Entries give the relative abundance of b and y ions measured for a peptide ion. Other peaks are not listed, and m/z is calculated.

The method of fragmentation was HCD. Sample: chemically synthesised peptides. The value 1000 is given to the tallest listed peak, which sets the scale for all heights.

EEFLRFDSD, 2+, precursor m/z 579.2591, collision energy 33
	134.045[710] [y1]
	221.077[540] [y2]
	259.092[390] [b2]
	639.273[680] [y5]
	675.346[110] [b5]
	752.357[550] [y6]
	899.426[1000] [y7]
	937.441[150] [b7]

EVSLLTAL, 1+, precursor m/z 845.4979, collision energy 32
	132.102[49] [y1]
	203.139[197] [y2]
	229.118[459] [b2]
	304.187[197] [y3]
	316.150[1000] [b3]
	417.271[82] [y4]
	429.234[688] [b4]
	542.318[229] [b5]
	643.366[148] [b6]
	714.403[49] [b7]

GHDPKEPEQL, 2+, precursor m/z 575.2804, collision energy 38
	132.102[80] [y1]
	195.088[1000] [b2]
	260.160[130] [y2]
	310.115[630] [b3]
	332.656[20] [b6²⁺]
	381.182[40] [b7²⁺]
	389.203[10] [y3]
	407.167[30] [b4]
	445.704[50] [b8²⁺]
	486.256[310] [y4]
	509.733[20] [b9²⁺]
	535.262[30] [b5]
	615.298[40] [y5]
	664.305[130] [b6]
	743.393[30] [y6]
	761.358[20] [b7]
	840.446[200] [y7]
	890.400[60] [b8]